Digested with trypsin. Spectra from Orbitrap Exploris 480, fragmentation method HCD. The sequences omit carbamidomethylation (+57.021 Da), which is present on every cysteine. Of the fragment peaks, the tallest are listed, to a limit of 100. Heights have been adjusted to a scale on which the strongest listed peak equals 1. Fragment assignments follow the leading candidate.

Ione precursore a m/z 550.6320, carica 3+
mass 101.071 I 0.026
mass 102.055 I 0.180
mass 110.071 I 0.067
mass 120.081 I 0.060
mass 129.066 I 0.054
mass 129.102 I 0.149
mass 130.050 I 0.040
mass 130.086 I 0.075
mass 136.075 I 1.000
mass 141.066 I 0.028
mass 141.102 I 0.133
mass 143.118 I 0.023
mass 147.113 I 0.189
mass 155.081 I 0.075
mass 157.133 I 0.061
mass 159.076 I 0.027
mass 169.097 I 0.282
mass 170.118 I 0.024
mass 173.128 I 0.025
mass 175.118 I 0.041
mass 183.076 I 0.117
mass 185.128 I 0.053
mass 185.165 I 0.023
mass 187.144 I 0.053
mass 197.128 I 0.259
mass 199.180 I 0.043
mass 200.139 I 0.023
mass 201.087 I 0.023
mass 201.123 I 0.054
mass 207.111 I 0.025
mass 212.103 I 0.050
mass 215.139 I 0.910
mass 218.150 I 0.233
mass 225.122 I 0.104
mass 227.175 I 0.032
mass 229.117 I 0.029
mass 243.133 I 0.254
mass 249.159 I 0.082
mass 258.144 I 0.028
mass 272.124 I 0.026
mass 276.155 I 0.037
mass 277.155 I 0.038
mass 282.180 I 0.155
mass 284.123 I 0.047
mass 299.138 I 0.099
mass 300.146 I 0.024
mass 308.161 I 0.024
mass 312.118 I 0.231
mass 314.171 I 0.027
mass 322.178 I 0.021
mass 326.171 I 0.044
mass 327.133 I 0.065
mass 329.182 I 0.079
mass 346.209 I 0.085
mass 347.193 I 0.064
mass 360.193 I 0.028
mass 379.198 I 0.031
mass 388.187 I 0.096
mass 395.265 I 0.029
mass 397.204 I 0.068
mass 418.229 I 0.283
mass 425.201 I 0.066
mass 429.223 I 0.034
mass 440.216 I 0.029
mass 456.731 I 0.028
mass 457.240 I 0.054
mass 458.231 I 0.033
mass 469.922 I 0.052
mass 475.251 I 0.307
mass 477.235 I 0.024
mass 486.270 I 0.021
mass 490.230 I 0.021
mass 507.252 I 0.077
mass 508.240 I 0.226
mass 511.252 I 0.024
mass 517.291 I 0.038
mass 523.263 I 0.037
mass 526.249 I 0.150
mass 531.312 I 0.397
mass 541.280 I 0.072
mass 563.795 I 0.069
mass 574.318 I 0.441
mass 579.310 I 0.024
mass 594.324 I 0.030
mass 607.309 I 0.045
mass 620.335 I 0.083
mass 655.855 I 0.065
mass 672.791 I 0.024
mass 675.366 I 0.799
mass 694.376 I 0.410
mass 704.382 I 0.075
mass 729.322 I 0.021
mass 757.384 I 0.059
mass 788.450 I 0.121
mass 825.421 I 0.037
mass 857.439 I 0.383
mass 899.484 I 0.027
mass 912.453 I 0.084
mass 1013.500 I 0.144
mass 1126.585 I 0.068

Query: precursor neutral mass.
1648.874 Da, from (m/z − 1.00728) × 3.

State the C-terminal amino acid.
Lysine, symbol K.

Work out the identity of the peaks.
147.113 is y1, 276.155 is y2, 825.421 is y8, 912.453 is y9, 456.731 is y9^2, 1013.500 is y10, 507.252 is y10^2, 1126.585 is y11, 563.795 is y11^2, 620.335 is y12^2, 655.855 is y13^2, 704.382 is y14^2, 469.922 is y14^3, 243.133 is b2, 129.102 is y1-H2O, 130.086 is y1-NH3, 258.144 is y2-H2O, 225.122 is b2-H2O, 322.178 is b3-H2O, 102.055 is a1, 215.139 is a2, 282.180 is int. IPA, 314.171 is int. AIE, 395.265 is int. IPAI, 110.071 is immonium H

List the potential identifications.
EIPAILTSGNHGAIEK
Match confidence: probable